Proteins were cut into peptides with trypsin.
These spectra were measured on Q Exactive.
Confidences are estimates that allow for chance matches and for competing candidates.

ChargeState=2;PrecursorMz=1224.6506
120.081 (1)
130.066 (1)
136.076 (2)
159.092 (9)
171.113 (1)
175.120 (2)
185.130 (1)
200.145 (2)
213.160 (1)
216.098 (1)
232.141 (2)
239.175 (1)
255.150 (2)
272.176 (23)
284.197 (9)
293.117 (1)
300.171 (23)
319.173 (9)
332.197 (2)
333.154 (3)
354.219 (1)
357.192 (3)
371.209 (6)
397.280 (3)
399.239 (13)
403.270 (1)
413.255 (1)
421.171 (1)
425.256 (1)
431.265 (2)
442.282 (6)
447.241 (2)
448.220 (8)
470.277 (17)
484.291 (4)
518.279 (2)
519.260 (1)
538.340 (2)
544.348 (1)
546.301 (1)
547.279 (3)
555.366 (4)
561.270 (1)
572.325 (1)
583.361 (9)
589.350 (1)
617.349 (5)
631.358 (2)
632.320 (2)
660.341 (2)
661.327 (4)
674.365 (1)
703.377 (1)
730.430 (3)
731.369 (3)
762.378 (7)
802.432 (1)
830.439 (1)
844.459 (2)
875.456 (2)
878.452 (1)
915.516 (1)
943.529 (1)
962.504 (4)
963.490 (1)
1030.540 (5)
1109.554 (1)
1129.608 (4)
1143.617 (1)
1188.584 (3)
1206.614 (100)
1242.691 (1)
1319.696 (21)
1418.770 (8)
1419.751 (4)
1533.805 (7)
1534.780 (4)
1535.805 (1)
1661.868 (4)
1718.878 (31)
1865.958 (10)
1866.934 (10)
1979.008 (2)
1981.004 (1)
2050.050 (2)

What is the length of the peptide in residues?
Peptide length = 22 residues.

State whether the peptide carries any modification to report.
No reportable modification.

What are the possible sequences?
1) WIVALFGQDVIPFSITNVESGR (prob. 99%)

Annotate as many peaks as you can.
imm. F 120.081; imm. W 159.092; int(VA) 171.113; y1 175.120; int(AL) 185.130; int(IV) 213.160; int(TN) 216.098; y2 232.141; a2 272.176; int(IVA) 284.197; b2 300.171; y3 319.173; int(ALF) 332.197; int(FGQ) 333.154; int(IVAL) 397.280; b3 399.239; int(VALF) 431.265; a4 442.282; y4 448.220; b4 470.277; y5 547.279; a5 555.366; b5 583.361; int(PFSITN) 660.341; y6 661.327; b6 730.430; y7 762.378; y8 875.456; b8 915.516; y9 962.504; b9 1030.540; y10 1109.554; b10 1129.608; y11 1206.614; b11 1242.691; y12 1319.696; y13 1418.770; y14 1533.805; y15 1661.868; y16 1718.878; y17 1865.958; y18 1979.008; y19 2050.050